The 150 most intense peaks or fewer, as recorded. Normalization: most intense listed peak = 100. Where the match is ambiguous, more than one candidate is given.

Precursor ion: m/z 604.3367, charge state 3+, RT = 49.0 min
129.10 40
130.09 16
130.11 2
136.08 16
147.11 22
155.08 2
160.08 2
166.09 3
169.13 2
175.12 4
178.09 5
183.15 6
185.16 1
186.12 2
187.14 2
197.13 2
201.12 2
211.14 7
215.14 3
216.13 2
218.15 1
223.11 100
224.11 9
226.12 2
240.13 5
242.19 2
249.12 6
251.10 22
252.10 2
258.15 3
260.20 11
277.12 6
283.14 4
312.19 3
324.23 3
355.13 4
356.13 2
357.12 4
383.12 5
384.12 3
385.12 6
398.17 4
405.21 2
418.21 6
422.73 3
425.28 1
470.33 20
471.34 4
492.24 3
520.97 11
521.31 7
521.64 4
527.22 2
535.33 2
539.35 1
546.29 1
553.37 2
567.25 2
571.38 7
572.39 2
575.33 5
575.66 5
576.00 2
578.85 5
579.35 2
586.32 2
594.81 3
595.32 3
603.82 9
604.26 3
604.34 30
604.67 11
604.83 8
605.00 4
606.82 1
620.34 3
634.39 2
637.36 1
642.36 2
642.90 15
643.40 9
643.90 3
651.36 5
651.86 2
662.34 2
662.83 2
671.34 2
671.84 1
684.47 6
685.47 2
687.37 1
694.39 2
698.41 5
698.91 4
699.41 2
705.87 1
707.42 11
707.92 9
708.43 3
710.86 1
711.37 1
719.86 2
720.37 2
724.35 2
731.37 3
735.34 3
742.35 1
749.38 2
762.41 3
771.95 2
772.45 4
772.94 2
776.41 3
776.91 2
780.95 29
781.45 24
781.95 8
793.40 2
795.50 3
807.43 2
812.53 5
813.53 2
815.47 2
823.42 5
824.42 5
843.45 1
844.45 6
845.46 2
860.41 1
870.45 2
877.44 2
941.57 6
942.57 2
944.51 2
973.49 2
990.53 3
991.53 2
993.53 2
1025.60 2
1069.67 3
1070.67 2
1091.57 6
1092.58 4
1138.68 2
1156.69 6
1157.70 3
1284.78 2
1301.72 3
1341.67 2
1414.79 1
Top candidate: SYFEKSKEQLTPLIK
Est. probability: 0.99
Modifications: none
Formula: C84H135N19O25
Bonds covered: 14 of 14
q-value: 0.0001
Protein match: Apolipoprotein A-II (APOA2, P02652)
Location: 63-77
Observed mass: 1809.988 Da
Fragment annotation: 147.11 (y(1)+), 260.20 (y(2)+), 187.14 (y(3)++), 470.33 (y(4)+), 571.38 (y(5)+), 684.47 (y(6)+), 812.53 (y(7)+), 941.57 (y(8)+), 1069.67 (y(9)+), 535.33 (y(9)++), 1156.69 (y(10)+), 578.85 (y(10)++), 1284.78 (y(11)+), 642.90 (y(11)++), 707.42 (y(12)++), 780.95 (y(13)++), 520.97 (y(13)+++), 575.33 (y(14)+++), 251.10 (b(2)+), 398.17 (b(3)+), 527.22 (b(4)+), 742.35 (b(6)+), 870.45 (b(7)+), 1341.67 (b(11)+), 671.34 (b(11)++), 719.86 (b(12)++), 776.41 (b(13)++), 129.10 (y(1)-H2O+), 130.09 (y(1)-NH3+), 242.19 (y(2)-H2O+), 553.37 (y(5)-H2O+), 795.50 (y(7)-NH3+), 1138.68 (y(10)-H2O+), 634.39 (y(11)-NH3++), 698.41 (y(12)-H2O++), 771.95 (y(13)-H2O++), 772.45 (y(13)-NH3++), 662.34 (b(11)-H2O++), 662.83 (b(11)-NH3++), 710.86 (b(12)-H2O++), 223.11 (a(2)+), 604.34 (precursor+++), 183.15 (internal PL-CO), 197.13 (internal LT-H2O), 211.14 (internal PL), 215.14 (internal LT), 216.13 (internal KS), 240.13 (internal EK-H2O), 249.12 (internal FE-CO), 258.15 (internal EK), 277.12 (internal FE), 312.19 (internal LTP), 324.23 (internal PLI), 405.21 (internal FEK), 425.28 (internal LTPL), 492.24 (internal FEKS), 136.08 (imm(Y)), 130.11 (y(1)-H2O+ 13C), 224.11 (a(2)+ 13C), 252.10 (b(2)+ 13C), 471.34 (y(4)+ 13C), 521.31 (y(13)+++ 13C), 521.64 (y(13)+++ 13C2), 572.39 (y(5)+ 13C), 575.66 (y(14)+++ 13C), 576.00 (y(14)+++ 13C2), 579.35 (y(10)++ 13C), 604.67 (precursor+++ 13C), 605.00 (precursor+++ 13C2), 643.40 (y(11)++ 13C), 643.90 (y(11)++ 13C2), 671.84 (b(11)++ 13C), 685.47 (y(6)+ 13C), 698.91 (y(12)-H2O++ 13C), 699.41 (y(12)-H2O++ 13C2), 707.92 (y(12)++ 13C), 711.37 (b(12)-H2O++ 13C), 772.94 (y(13)-NH3++ 13C), 776.91 (b(13)++ 13C), 781.45 (y(13)++ 13C), 781.95 (y(13)++ 13C2), 813.53 (y(7)+ 13C), 942.57 (y(8)+ 13C), 1070.67 (y(9)+ 13C), 1157.70 (y(10)+ 13C)

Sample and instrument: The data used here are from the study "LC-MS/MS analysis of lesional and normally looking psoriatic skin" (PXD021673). organism=Homo sapiens. Sample details: material: healthy skin; clinical group: healthy volunteer. The proteins underwent trypsin digestion. Run on Q Exactive, fragmented with HCD.